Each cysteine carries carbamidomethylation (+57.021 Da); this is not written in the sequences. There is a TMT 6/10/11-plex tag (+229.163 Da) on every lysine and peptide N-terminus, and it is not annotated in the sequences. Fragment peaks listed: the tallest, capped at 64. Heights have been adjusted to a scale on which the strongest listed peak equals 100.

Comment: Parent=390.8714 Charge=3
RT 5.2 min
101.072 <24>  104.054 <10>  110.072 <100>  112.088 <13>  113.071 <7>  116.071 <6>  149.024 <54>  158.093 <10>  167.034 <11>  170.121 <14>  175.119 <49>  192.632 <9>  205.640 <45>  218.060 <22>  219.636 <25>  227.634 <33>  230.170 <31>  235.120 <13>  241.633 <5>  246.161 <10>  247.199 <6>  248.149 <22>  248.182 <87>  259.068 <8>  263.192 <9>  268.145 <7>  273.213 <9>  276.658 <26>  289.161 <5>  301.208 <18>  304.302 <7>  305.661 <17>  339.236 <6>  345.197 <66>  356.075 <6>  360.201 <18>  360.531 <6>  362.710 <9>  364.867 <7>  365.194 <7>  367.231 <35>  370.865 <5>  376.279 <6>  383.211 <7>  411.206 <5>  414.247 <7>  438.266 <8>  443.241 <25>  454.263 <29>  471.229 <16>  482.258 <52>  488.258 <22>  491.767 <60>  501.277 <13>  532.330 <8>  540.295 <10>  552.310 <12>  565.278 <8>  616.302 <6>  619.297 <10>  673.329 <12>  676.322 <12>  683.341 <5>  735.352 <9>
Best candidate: HQGMQANR
How sure: 0.99
Modified residues: only the fixed ones | Theoretical neutral mass: 1169.5927 Da | Precursor mass error: -0.3 ppm | Matched intensity: 36% | Bonds covered: 7 of 7 | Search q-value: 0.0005 | Protein match: Glucose-6-phosphate 1-dehydrogenase (G6pdx, P05370) | Species: Rattus norvegicus | Order not fixed by the main ion series: none
Assigned peaks:
101.072 <24>[imm Q]  104.054 <10>[imm M]  110.072 <100>[imm H]  112.088 <13>[imm R-NH3]  113.071 <7>[?]  116.071 <6>[?]  149.024 <54>[?]  158.093 <10>[y_1-NH3]  167.034 <11>[?]  170.121 <14>[?]  175.119 <49>[y_1]  192.632 <9>[?]  205.640 <45>[?]  218.060 <22>[?]  219.636 <25>[?]  227.634 <33>[?]  230.170 <31>[intact tag]  235.120 <13>[?]  241.633 <5>[?]  246.161 <10>[?]  247.199 <6>[?]  248.149 <22>[b_2++]  248.182 <87>[?]  259.068 <8>[?]  263.192 <9>[?]  268.145 <7>[b_3-NH3++]  273.213 <9>[?]  276.658 <26>[b_3++]  289.161 <5>[y_2]  301.208 <18>[?]  304.302 <7>[?]  305.661 <17>[?]  339.236 <6>[a_1]  345.197 <66>[?]  356.075 <6>[?]  360.201 <18>[y_3]  360.531 <6>[?]  362.710 <9>[?]  364.867 <7>[?]  365.194 <7>[?]  367.231 <35>[b_1]  370.865 <5>[?]  376.279 <6>[?]  383.211 <7>[?]  411.206 <5>[?]  414.247 <7>[?]  438.266 <8>[?]  443.241 <25>[?]  454.263 <29>[?]  471.229 <16>[y_4-NH3]  482.258 <52>[?]  488.258 <22>[y_4]  491.767 <60>[?]  501.277 <13>[?]  532.330 <8>[?]  540.295 <10>[?]  552.310 <12>[b_3]  565.278 <8>[?]  616.302 <6>[?]  619.297 <10>[y_5]  673.329 <12>[?]  676.322 <12>[y_6]  683.341 <5>[b_4]  735.352 <9>[?]

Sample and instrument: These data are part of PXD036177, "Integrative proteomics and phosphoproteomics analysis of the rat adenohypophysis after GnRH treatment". Species of origin: Rattus norvegicus. The sample: material: adenohypophysis; multiplexed conditions: negative control and GnRH (gonadorelin) treated. Proteins were subjected to digestion with trypsin. Note that the data were acquired on Q Exactive HF with HCD fragmentation.